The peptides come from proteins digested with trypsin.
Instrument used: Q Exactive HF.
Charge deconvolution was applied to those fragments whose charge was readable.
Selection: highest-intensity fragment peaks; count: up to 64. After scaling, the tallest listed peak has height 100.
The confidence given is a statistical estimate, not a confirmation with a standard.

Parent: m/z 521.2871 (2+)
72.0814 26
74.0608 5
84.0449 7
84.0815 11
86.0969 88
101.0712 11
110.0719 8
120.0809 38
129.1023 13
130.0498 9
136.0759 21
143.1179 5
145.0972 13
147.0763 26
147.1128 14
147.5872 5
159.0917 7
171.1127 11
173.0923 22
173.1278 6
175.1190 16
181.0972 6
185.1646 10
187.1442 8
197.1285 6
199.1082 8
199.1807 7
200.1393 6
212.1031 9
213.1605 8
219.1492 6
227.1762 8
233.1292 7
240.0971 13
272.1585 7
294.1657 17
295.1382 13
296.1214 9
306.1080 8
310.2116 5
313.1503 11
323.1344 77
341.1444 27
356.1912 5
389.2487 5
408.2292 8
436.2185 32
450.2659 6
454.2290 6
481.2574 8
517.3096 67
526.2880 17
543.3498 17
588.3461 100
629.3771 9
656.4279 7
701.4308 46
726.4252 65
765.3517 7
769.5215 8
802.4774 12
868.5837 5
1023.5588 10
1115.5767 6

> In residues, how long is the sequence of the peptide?
Residues: 10.

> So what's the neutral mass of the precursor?
The neutral mass is 1040.560 Da, from (m/z − 1.00728) × 2.

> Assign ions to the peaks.
175.1190: y1, 389.2487: y3, 517.3096: y5, 588.3461: y6, 701.4308: y7, 802.4774: y8, 450.2659: y9++, 240.0971: b2, 341.1444: b3, 454.2290: b4, 323.1344: b3-H2O, 436.2185: b4-H2O, 212.1031: a2, 313.1503: a3, 171.1127: internal PT-CO, 181.0972: internal PT-H2O, 199.1082: internal PT, 74.0608: imm(T), 86.0969: imm(L/I)

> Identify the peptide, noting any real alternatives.
(fo)-NPTLAGALTR (confidence 90%)

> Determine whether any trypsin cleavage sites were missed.
None present.

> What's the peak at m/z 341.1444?
The ion at m/z 341.1444 is b3, corresponding to the first 3 residues (NPT), charge 1+.

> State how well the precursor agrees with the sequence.
Theory gives m/z 521.2880; the error is then -1.7 ppm.